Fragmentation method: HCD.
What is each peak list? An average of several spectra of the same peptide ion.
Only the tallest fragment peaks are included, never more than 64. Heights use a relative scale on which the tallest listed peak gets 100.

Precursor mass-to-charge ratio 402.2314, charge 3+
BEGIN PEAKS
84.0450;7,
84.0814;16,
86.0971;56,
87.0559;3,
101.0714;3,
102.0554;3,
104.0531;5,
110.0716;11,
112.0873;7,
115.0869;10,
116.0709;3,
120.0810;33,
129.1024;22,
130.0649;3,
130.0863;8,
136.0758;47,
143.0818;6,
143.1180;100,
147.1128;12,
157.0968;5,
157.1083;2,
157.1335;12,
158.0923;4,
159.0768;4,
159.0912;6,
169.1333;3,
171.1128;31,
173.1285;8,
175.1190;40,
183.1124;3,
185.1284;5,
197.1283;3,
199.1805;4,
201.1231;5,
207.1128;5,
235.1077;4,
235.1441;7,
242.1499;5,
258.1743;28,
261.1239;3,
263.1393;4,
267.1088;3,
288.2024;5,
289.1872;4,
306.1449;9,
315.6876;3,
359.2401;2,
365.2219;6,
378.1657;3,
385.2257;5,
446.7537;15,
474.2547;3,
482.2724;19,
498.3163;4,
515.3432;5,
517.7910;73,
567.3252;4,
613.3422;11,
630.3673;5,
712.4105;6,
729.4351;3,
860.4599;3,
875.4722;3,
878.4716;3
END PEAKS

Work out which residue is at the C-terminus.
R, arginine.

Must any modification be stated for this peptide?
Negative.

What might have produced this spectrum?
  AVAAYVDIARR (near certain)

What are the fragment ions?
- 175.1190: y1
- 515.3432: y4
- 258.1743: y4^2
- 630.3673: y5
- 315.6876: y5^2
- 729.4351: y6
- 365.2219: y6^2
- 446.7537: y7^2
- 482.2724: y8^2
- 517.7910: y9^2
- 567.3252: y10^2
- 171.1128: b2
- 242.1499: b3
- 157.1083: y1-H2O
- 158.0923: y1-NH3
- 498.3163: y4-NH3
- 613.3422: y5-NH3
- 712.4105: y6-NH3
- 875.4722: y7-NH3
- 143.1180: a2
- 115.0869: internal AA-CO
- 143.0818: internal AA
- 157.1335: internal IA-CO
- 185.1284: internal IA
- 207.1128: internal AY-CO
- 235.1077: internal AY
- 235.1441: internal YV-CO
- 263.1393: internal YV
- 306.1449: internal AAY
- 378.1657: internal YVD
- 86.0971: L/I immonium
- 112.0873: R-NH3 immonium
- 136.0758: Y immonium

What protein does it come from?
Protein tas (tas, P0A9T4), residues 273 to 283.